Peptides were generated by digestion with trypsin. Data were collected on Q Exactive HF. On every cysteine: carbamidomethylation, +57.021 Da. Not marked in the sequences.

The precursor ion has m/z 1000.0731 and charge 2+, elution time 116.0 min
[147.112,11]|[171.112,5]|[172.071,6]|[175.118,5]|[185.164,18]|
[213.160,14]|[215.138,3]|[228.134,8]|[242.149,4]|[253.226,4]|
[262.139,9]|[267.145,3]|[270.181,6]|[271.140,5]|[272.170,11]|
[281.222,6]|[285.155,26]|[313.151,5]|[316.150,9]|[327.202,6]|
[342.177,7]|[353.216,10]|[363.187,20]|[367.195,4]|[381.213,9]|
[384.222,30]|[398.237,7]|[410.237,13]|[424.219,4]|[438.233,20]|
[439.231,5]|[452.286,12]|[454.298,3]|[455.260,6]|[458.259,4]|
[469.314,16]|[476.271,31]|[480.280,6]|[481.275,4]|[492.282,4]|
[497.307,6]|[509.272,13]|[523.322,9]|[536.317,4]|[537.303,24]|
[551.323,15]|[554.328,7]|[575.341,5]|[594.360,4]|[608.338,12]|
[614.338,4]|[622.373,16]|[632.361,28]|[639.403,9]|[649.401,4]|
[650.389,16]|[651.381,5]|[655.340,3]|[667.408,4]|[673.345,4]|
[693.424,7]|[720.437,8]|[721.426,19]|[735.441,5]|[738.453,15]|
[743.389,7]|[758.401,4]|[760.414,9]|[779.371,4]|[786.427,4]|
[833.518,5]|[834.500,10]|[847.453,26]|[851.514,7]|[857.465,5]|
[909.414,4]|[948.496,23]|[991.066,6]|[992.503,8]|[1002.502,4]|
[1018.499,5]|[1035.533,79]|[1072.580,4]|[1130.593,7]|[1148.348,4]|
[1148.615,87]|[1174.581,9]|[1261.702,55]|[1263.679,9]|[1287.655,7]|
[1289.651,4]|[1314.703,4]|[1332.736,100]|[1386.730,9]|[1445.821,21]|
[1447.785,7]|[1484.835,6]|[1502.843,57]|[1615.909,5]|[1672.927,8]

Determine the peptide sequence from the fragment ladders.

Precursor neutral mass is 1998.132 Da (m/z 1000.0731, charge state 2+).

y-ion ladder, read starting at the C-terminus, from H2O plus a proton (19.018):
y1 147.112: +128.094 = K
y2 262.139: +115.027 = D
y3 363.187: +101.048 = T
y4 476.271: +113.084 = L/I
y5 575.341: +99.070 = V
y6 632.361: +57.020 = G
y7 760.414: +128.053 = Q
y8 847.453: +87.039 = S
y9 948.496: +101.043 = T
y10 1035.533: +87.037 = S
y11 1148.615: +113.082 = L/I
y12 1261.702: +113.087 = L/I
y13 1332.736: +71.034 = A
y14 1445.821: +113.085 = L/I
y15 1502.843: +57.022 = G
y16 1615.909: +113.066 = L/I
y17 1672.927: +57.018 = G
Subtract the last y ion from the whole peptide (MH+): 326.21 = an unread stretch

b ladder, read from the N-terminal end, beginning with a proton (1.007):
b2 213.160: +212.153 = perhaps L/I + V (order unknown)
b3 327.202: +114.042 = N
b4 384.222: +57.020 = G
b5 497.307: +113.085 = L/I
b6 554.328: +57.021 = G
b7 667.408: +113.080 = L/I
b8 738.453: +71.045 = A

What the steps support is [gap 212.153]NGLGLALLSTSQGVLTDK; they leave the rest open. Each L may be isoleucine.

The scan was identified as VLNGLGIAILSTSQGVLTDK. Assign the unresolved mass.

VL weighs 212.152, for the gap of 212.153.
The whole peptide comes to 1998.136 Da, against 1998.132 measured.

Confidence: firm
Peaks accounted for: {"1332.736": "y13", "1148.615": "y11", "1035.533": "y10", "1502.843": "y15", "1261.702": "y12", "476.271": "y4", "384.222": "b4", "632.361": "y6", "285.155": "internal LNG", "847.453": "y8", "537.303": "b6-NH3", "948.496": "y9", "1445.821": "y14", "363.187": "y3", "721.426": "b8-NH3", "185.164": "a2", "650.389": "b7-NH3", "469.314": "a5", "738.453": "b8", "213.160": "b2", "147.112": "y1", "834.500": "b9-NH3", "760.414": "y7", "262.139": "y2", "720.437": "b8-H2O", "228.134": "internal LN", "1672.927": "y17", "342.177": "internal NGLG", "743.389": "y7-NH3", "554.328": "b6", "1130.593": "y11-H2O", "398.237": "internal LNGL", "327.202": "b3", "270.181": "internal GVL", "480.280": "b5-NH3", "991.066": "precursor-H2O(2+)", "497.307": "b5", "172.071": "internal NG", "1484.835": "y15-H2O", "575.341": "y5", "1018.499": "y10-NH3", "1615.909": "y16", "171.112": "internal GL", "833.518": "b9-H2O", "536.317": "b6-H2O", "649.401": "b7-H2O", "242.149": "internal GIA", "367.195": "b4-NH3", "667.408": "b7", "458.259": "y4-H2O", "215.138": "internal LT"}